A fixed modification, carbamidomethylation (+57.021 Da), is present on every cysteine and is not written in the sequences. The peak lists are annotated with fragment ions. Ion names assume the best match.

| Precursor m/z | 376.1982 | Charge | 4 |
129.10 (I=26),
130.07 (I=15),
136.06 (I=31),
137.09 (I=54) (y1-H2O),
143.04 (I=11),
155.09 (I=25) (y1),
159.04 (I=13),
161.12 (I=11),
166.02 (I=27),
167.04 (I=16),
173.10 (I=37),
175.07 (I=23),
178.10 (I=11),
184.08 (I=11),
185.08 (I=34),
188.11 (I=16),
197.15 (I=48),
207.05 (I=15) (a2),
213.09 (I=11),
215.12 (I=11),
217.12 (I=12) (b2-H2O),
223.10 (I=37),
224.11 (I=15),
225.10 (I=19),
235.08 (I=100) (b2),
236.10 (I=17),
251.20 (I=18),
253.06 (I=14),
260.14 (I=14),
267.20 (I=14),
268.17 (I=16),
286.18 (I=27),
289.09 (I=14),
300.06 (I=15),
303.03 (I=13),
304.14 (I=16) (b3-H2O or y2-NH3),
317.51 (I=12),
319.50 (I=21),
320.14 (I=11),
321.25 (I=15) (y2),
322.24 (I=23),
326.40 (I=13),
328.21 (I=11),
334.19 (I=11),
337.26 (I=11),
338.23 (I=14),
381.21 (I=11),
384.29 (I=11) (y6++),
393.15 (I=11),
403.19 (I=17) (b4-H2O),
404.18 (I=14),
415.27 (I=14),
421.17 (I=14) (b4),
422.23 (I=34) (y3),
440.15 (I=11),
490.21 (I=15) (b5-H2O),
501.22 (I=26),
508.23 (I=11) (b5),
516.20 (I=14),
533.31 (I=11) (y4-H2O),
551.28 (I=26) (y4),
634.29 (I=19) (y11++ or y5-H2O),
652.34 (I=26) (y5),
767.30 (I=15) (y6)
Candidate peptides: {"PHSVSLNDTETR(+10)K(+8)": "very strong, 99%"}
Backbone bonds with an ion: 9 of 12
Taxon: Homo sapiens
Neutral mass: 1500.764 Da
Residues the ladder does not order: P1-H2, S3-V4, L6-N7

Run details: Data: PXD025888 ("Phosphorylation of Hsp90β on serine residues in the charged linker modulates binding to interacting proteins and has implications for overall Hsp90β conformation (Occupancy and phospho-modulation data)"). This sample is of Homo sapiens origin. Data acquired on Orbitrap Fusion. Fragment masses are of low resolution, good to about 0.5 m/z.